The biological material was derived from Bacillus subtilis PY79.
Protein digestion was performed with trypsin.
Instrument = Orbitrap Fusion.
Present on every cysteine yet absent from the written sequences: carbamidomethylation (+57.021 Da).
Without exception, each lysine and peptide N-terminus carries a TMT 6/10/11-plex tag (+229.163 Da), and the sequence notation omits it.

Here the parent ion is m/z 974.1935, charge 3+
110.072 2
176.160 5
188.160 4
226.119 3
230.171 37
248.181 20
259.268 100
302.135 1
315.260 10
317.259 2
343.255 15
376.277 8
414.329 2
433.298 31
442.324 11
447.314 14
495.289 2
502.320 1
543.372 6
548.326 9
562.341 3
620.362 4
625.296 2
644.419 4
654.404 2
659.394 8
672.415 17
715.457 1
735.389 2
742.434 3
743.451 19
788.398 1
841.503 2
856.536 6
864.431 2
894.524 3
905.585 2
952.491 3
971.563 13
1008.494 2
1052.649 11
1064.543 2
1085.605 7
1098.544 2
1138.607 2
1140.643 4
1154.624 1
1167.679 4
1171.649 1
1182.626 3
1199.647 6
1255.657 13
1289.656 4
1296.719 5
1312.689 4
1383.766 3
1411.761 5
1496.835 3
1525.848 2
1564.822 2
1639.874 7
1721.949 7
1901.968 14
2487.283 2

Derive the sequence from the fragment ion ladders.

For the precursor at m/z 974.1935 in charge state 3+, the neutral mass is 2919.559 Da.

Starting from water plus a proton (19.018), the y series reads from the C-terminus:
y1 376.277: +357.259 = K(+229.16)
y2 433.298: +57.021 = G
y3 548.326: +115.028 = a mass that would fit D
y4 905.585: +357.259 = K(+229.16)
y5 1052.649: +147.064 = F
y6 1167.679: +115.030 = D
y? 1496.835: +329.156 = unidentified residues
y? 1721.949: +225.114 = a gap (could be P + Q, in either order)
Taking the last y ion from MH+ leaves 1198.62 = unidentified residues

b ions, from the N-terminus, starting at a proton (1.007):
b1 343.255: +342.248 = L/I with the terminal +229.16
b2 442.324: +99.069 = V
b3 543.372: +101.048 = T
b4 672.415: +129.043 = E
b5 743.451: +71.036 = A
b6 856.536: +113.085 = L/I
b7 971.563: +115.027 = D
b8 1085.605: +114.042 = N
b9 1199.647: +114.042 = N

Combined: LVTEALDNN{225.114}{329.156}DFK{115.028}GK. These steps give only the mass of each gap. Mass does not tell L from I, so L stands for either.

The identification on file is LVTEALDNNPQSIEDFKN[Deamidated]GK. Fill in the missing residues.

- PQ: calculated 225.111, observed 225.114
- SIE: calculated 329.159, observed 329.156
- N[Deamidated]: calculated 115.027, observed 115.028
The whole peptide comes to 2919.580 Da, against 2919.559 measured.

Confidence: 0.90
Fragment assignments:
226.119	int(PQ)
230.171	intact tag
302.135	int(TEA)
315.260	a1
343.255	b1
376.277	y1
414.329	a2
433.298	y2
442.324	b2
543.372	b3
548.326	y3
620.362	int(DFK)
644.419	a4
654.404	b4-H2O
672.415	b4
715.457	a5
735.389	int(DFKN[Deamidated])
743.451	b5
856.536	b6
905.585	y4
971.563	b7
1052.649	y5
1085.605	b8
1167.679	y6
1171.649	a9
1182.626	b9-NH3
1199.647	b9
1496.835	y9
1721.949	y11